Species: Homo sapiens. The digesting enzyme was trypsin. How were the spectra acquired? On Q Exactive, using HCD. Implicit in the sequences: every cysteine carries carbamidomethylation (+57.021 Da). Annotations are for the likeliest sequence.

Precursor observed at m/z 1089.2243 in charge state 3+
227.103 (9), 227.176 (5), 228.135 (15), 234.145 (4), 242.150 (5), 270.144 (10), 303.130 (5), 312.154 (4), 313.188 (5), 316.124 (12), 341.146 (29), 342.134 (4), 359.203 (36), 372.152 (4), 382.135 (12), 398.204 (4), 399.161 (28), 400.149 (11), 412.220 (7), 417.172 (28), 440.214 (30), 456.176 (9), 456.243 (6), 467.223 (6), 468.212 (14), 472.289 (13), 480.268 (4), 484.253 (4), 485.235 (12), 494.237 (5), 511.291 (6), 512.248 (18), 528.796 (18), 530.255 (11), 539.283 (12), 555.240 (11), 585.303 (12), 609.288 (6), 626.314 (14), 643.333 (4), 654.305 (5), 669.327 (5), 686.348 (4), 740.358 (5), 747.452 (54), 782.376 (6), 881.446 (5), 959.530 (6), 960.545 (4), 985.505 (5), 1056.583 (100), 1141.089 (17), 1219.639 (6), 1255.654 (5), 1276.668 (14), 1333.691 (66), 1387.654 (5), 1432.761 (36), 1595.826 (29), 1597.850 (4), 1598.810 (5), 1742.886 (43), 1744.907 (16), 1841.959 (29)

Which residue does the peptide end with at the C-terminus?
Arginine, written R.

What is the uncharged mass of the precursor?
It is 3264.651 Da, since (m/z − 1.00728) × 3 gives that value.

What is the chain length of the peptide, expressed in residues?
Peptide length = 29 residues.

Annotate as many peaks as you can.
359.203 y3 +PSR; 472.289 y4 +L; 747.452 y6 +FK; 959.530 y8 +PD; 480.268 y8++; 1056.583 y9 +P; 528.796 y9++; 1219.639 y10 +Y; 1276.668 y11 +G; 1333.691 y12 +G; 1432.761 y13 +V; 1595.826 y14 +Y; 1742.886 y15 +F; 1841.959 y16 +V; 1141.089 y20++; 316.124 b3 +NSN; 417.172 b4 +T; 530.255 b5 +L; 643.333 b6 +L; 985.505 b9 +NLD; 228.135 y4-NH3++; 399.161 b4-H2O; 400.149 b4-NH3; 512.248 b5-H2O; 626.314 b6-NH3; 740.358 b7-NH3; 227.103 internal PE; 227.176 internal LL; 303.130 internal SNT; 313.188 internal NVV; 341.146 internal PEN; 440.214 internal NLDP; 456.176 internal DPEN; 456.243 internal LNLD; 539.283 internal PENVV; 585.303 internal PPDFK; 686.348 internal PENVVF

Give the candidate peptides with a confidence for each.
#1 NSNTLLNLDPENVVFYVGGYPPDFKLPSR | 99%

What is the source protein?
Laminin subunit alpha-3 (LAMA3, Q16787), residues 2524 to 2552.

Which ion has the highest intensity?
m/z 1056.583: y9, the last 9 residues (PPDFKLPSR), charge 1+.

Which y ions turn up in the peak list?
y3, y4, y6, y8, y9, y10, y11, y12, y13, y14, y15, y16 and y20.

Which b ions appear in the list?
b3, b4, b5, b6 and b9.